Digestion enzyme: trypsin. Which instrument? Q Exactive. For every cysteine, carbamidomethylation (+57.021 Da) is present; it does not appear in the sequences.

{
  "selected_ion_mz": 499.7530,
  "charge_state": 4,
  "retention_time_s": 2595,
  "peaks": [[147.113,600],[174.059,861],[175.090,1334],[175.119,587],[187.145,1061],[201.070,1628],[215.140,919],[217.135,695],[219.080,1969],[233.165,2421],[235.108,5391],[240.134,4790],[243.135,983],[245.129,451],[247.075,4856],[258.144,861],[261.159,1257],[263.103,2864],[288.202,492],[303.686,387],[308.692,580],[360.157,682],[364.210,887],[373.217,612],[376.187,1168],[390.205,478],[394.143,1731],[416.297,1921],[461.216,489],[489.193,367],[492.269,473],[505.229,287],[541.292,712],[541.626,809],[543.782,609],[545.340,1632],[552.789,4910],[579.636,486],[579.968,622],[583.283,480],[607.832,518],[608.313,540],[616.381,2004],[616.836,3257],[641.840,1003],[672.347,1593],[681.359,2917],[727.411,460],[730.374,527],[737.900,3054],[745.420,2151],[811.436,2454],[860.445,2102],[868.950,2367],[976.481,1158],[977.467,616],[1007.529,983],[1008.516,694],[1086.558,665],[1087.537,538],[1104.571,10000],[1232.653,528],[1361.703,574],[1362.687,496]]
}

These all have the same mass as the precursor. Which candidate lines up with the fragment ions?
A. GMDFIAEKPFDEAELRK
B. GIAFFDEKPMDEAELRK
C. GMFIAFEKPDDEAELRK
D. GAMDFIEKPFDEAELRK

GAMDFIEKPFDEAELRK, candidate D. Number of matched b and y ions: 15 for A, 8 for B, 8 for C and 21 for D.

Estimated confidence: firm
Ions assigned: 1104.57 is y9+, 235.11 is int DF-CO, 552.79 is y9++, 247.08 is int MD, 240.13 is int EK-H2O, 616.84 is y10++, 737.90 is y12++, 681.36 is y11++, 263.10 is int DF, 811.44 is y13++, 233.17 is int FI-CO, 868.95 is y14++, 745.42 is y6+, 860.45 is y7+, 616.38 is y5+, 219.08 is int MD-CO, 416.30 is y3+, 394.14 is int MDF, 545.34 is y4+, 672.35 is y11-H2O++, 261.16 is int FI, 376.19 is int DFI, 243.14 is int IE, 1007.53 is y8+, 215.14 is int IE-CO, 364.21 is y6-H2O++, 258.14 is int EK, 541.63 is y13+++ isotope, 541.29 is y13+++, 217.14 is int PF-CO, 360.16 is int PFD, 1086.56 is y9-H2O+, 579.97 is y14+++ isotope, 373.22 is y6++, 543.78 is y9-H2O++, 147.11 is y1+, 308.69 is y5++, 1361.70 is y11+, 608.31 is y10-NH3++, 1087.54 is y9-NH3+, 1232.65 is y10+, 607.83 is y10-H2O++, 579.64 is y14+++, 390.21 is int FIE, 492.27 is y12+++, 727.41 is y6-H2O+, 245.13 is int PF, 505.23 is int DFIE